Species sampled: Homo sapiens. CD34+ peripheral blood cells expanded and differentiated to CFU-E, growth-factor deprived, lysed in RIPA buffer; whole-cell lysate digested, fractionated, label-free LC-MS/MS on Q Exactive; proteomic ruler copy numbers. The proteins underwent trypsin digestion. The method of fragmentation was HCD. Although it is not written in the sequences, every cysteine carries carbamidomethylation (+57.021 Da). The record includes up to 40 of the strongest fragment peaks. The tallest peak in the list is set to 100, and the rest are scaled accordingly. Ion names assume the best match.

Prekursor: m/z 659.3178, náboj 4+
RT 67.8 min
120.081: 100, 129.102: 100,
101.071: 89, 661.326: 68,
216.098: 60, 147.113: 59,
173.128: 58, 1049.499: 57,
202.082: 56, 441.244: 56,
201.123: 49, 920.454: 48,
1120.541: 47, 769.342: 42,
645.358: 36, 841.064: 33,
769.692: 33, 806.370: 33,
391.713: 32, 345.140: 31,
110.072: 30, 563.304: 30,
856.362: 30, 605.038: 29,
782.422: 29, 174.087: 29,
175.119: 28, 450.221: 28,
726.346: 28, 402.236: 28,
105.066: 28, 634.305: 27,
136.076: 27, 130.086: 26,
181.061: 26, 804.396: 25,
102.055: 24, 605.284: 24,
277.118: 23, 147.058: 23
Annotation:
147.113 → y_1
645.358 → y_5
782.422 → y_6
391.713 → y_6++
441.244 → y_7++
634.305 → y_16+++
726.346 → y_18+++
841.064 → y_21+++
201.123 → b_2
605.284 → b_5
129.102 → y_1-H2O
130.086 → y_1-NH3
173.128 → a_2
345.140 → internal-SQE
101.071 → immonium Q
102.055 → immonium E
110.072 → immonium H
120.081 → immonium F
Candidate: ISQEFESM(+15.99)KQQQASDVHELQQK
Probability correct: 0.90
Formula: C110H176N32O41S; Calculated mass: 2633.2391 Da; Precursor mass error: +1.1 ppm; Measured neutral mass: 2633.242 Da; Order not shown by the fragments: Q3-E4, S7-D15, E18-Q21